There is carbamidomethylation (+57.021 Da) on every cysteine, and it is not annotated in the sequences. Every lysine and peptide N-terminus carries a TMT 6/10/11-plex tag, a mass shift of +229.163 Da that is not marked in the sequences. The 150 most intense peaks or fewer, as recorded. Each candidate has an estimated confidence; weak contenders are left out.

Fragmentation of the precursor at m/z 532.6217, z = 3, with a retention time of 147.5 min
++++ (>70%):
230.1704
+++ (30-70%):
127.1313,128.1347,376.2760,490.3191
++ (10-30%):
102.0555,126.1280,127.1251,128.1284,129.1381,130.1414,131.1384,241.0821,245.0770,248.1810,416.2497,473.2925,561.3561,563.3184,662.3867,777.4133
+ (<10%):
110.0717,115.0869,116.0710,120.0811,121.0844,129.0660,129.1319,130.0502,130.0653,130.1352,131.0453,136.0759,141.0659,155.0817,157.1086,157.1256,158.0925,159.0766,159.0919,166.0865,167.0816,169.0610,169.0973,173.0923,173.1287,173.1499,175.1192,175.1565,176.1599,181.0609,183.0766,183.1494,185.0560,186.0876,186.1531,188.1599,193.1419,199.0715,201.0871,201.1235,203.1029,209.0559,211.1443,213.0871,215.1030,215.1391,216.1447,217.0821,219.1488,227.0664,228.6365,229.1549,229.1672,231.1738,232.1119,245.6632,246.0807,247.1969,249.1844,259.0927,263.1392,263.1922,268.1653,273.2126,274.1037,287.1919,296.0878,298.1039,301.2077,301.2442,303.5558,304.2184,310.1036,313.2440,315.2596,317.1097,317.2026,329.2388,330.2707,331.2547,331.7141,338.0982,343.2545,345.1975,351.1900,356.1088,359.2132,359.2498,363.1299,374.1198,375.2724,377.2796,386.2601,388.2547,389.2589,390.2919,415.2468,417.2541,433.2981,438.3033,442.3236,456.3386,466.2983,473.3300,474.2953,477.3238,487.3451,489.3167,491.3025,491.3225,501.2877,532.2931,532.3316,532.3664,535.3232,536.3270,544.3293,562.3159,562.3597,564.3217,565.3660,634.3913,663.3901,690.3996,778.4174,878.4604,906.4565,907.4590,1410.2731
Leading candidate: WFVDEEANK
Estimated probability: 99%
Modifications: only the fixed ones
Theoretical neutral mass: 1594.8397 Da
Mass error: +2.2 ppm
Explained intensity: 70%
Backbone bonds with an ion: 8 of 8
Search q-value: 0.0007
Measured neutral mass: 1594.843 Da
Fragment annotation:
y1: 376.2760
y2: 490.3191
y2++: 245.6632
y3: 561.3561
y4: 690.3996
b1: 416.2497
b2: 563.3184
b3: 662.3867
b4: 777.4133
b5: 906.4565
y1-NH3: 359.2498
y2-NH3: 473.2925
y3-NH3: 544.3293
a1: 388.2547
a2: 535.3232
a3: 634.3913
a5: 878.4604
int. DEE-H2O: 356.1088
int. DEE: 374.1198
imm E: 102.0555
imm F: 120.0811
imm W: 159.0919
intact tag: 230.1704
reporter ion: 126.1280
reporter ion: 127.1251
reporter ion: 127.1313
reporter ion: 128.1284
reporter ion: 128.1347
reporter ion: 129.1319
reporter ion: 129.1381
reporter ion: 130.1352
reporter ion: 130.1414
reporter ion: 131.1384
imm F isotope: 121.0844
intact tag isotope: 231.1738
y1 isotope: 377.2796
a1 isotope: 389.2589
b1 isotope: 417.2541
y2-NH3 isotope: 474.2953
y2 isotope: 491.3225
a2 isotope: 536.3270
y3 isotope: 562.3597
b2 isotope: 564.3217
b3 isotope: 663.3901
b4 isotope: 778.4174
b5 isotope: 907.4590

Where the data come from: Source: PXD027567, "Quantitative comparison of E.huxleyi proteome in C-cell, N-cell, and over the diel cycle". organism=Emiliania huxleyi. The proteins had been digested by trypsin. Which instrument and fragmentation? Q Exactive HF and HCD.